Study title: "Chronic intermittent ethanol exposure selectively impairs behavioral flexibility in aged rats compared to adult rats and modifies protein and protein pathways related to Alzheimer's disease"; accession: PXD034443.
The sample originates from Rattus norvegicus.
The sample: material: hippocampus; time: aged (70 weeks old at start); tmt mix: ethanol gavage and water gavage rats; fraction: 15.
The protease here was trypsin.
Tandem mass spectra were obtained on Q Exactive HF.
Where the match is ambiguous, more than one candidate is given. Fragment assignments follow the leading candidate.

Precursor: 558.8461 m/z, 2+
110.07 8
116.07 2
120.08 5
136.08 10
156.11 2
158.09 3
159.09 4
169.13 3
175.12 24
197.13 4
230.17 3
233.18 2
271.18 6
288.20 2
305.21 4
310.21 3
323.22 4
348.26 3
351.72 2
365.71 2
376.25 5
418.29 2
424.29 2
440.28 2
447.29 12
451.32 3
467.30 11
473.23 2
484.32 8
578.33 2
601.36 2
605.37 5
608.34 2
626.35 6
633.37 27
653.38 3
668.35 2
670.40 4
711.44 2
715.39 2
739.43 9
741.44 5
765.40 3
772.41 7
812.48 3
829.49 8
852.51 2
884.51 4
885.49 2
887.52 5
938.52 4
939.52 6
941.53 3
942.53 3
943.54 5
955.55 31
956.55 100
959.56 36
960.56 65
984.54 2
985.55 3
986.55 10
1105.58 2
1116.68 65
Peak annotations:
mz,ion
175.12,y1 +R
288.20,y2 +L
484.32,y4 +PV
670.40,y5 +W
741.44,y6 +A
376.25,b1 +[+304.2071]-A
447.29,b2 +A
633.37,b3 +W
829.49,b5 +PV
158.09,y1-NH3
271.18,y2-NH3
467.30,y4-NH3
653.38,y5-NH3
348.26,a1
605.37,a3
1116.68,precursor
310.21,internal-PVL
159.09,W immonium
305.21,intact tag
Best candidate: [+304.2071]-AAWPVLR [99%]
Formula: C47[13C]7H86N12[15N]2O11
Calculated mass: 1115.6776 Da
Matched intensity: 35%
Bonds covered: 5 of 6
From protein: NAC alpha domain containing (Nacad, A0ABK0L8A8)
Residues: 187-193
Taxon: Rattus norvegicus
Precursor neutral mass: 1115.678 Da